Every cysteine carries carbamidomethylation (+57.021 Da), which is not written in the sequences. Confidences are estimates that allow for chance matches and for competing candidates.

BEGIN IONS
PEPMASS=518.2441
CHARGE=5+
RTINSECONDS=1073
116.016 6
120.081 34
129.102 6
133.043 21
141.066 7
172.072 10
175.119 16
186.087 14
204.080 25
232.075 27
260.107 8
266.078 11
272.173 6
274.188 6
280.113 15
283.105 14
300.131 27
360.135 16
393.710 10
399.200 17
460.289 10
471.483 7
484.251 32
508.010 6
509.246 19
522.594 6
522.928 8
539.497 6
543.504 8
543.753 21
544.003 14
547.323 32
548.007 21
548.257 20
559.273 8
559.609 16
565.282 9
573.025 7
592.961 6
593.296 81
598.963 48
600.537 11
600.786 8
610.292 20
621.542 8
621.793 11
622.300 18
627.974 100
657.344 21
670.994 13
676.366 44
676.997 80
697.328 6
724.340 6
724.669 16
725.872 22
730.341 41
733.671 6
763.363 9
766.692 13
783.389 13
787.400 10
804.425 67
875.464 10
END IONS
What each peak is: y1 = 175.119; y9(2+) = 593.296; y10(2+) = 657.344; y11(2+) = 725.872; y11(3+) = 484.251; y12(2+) = 783.389; y12(3+) = 522.594; y13(3+) = 565.282; y14(3+) = 598.963; y15(3+) = 627.974; y16(3+) = 676.997; y17(3+) = 730.341; y18(3+) = 763.363; b2 = 172.072; b3 = 300.131; b4 = 399.200; b3-17 = 283.105; int(GQ) = 186.087; int(VC) = 260.107; int(QDHK) = 509.246; immonium F = 120.081; immonium C(cam) = 133.043; y12(3+) iso1 = 522.928
Call: NGQVCFSTQDHKPCNPREKER
How sure: high, 99%
Calculated mass: 2586.1816 Da; Mass error: +1.0 ppm; Explained intensity: 53%; Bonds covered: 12 of 20; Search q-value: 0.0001; Source protein: Protein phosphatase 1B (PPM1B, O75688); Protein's organism: Homo sapiens; Precursor neutral mass: 2586.184 Da; Order not shown by the fragments: N1-G2, P13-E20

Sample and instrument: Sample from Homo sapiens. The study asks whether N-terminal cysteine proteins are acetylated by NatA or oxidised by the oxygen-sensing enzyme ADO. Here, FLAG-tagged JunB was immunoprecipitated from ADO knockout HAP1 cells treated with control siRNA or siRNA against NAA10 or NAA20, with two biological replicates each. The JunB N-terminal acetylation status was then determined by LC-MS/MS. Flag-Trap immunoprecipitation of JUNB-FLAG, on-bead reduction (DTT), alkylation (chloroacetamide), overnight Arg-C digestion, C18 desalting; nanoLC (Ultimate 3000, EASY-spray) coupled to Orbitrap Eclipse, label-free DDA. Experimental condition: strain: HAP1; material: cells; genotype: ADO knockout, transfected with JUNB-FLAG plasmid; health: chronic myelogenous leukemia derived cell line; treatment: non-targeting control siRNA; dose: 25 nM siRNA; medium: IMDM; extract: JUNB-FLAG immunoprecipitation (Flag-Trap), Arg-C digest. Spectra were recorded on Orbitrap Eclipse using HCD fragmentation.